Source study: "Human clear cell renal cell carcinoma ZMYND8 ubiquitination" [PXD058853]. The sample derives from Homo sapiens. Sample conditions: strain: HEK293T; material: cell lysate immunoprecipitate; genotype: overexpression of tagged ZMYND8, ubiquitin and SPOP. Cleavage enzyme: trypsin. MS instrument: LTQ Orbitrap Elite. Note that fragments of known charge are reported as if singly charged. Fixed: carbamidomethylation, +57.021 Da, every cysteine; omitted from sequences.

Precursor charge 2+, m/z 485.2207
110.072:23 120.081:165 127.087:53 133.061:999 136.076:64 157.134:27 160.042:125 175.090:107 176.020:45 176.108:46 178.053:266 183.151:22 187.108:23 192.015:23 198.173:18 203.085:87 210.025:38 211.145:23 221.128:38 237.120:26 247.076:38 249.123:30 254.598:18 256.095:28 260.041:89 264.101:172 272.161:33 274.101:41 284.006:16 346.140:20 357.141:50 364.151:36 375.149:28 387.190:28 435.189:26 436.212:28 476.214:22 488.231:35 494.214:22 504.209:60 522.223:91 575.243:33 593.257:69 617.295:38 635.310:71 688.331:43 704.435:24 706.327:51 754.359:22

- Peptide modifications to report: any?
  None to report.

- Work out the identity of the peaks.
  120.081 (imm. F); 133.061 (y1); 175.090 (internal AM-CO); 203.085 (internal AM); 221.128 (a2); 247.076 (y2-NH3); 249.123 (b2); 256.095 (internal DSA-H2O); 264.101 (y2); 272.161 (internal SAI); 274.101 (internal DSA); 346.140 (b3-H2O); 364.151 (b3); 375.149 (internal TDSA); 387.190 (internal DSAI); 476.214 (parent-H2O 2+); 504.209 (b5-H2O); 522.223 (b5); 617.295 (b6-H2O); 635.310 (b6); 688.331 (b7-H2O)

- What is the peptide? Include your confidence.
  {"FTDSAIAMN": "very high"}

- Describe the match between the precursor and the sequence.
  Calc. m/z 485.2209, error -0.5 ppm.

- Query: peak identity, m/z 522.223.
  m/z 522.223 represents b5, namely the first 5 residues (FTDSA), charge 1+.

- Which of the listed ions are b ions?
  b2, b3, b5 and b6.

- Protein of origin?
  Ataxin-2-like protein (ATXN2L, Q8WWM7), residues 208 to 216.